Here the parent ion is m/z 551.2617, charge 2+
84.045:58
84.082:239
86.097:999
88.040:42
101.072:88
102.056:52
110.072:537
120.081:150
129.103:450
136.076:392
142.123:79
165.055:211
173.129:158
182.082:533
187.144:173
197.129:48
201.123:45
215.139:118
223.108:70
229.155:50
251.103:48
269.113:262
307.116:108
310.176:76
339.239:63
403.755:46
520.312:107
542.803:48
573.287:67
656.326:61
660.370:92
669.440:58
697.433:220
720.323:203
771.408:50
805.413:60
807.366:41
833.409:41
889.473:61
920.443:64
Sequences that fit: {"KTLDDM(+15.99)ISY": "near certain"}
Mods: oxidation on M6; Calculated mass: 1100.5060 Da; Precursor mass error: +2.6 ppm; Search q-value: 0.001; Measured neutral mass: 1100.509 Da; Residues the ladder does not order: K1-D5
Assignments: 84.082 imm K-NH3, 86.097 imm L/I, 88.040 imm D, 136.076 imm Y, 173.129 internal IS-CO, 182.082 y1, 187.144 internal TL-CO, 197.129 internal TL-H2O, 201.123 internal IS, 215.139 internal TL, 251.103 y2-H2O, 269.113 y2, 573.287 b5, 656.326 b6-CH4SO, 720.323 b6, 805.413 a7, 833.409 b7, 920.443 b8

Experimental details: The sample originates from Homo sapiens. Conditions of this sample: extract: MHC class I immunoprecipitated peptides. Peptides analyzed as is, no protease digest. Acquisition was done on orbitrap.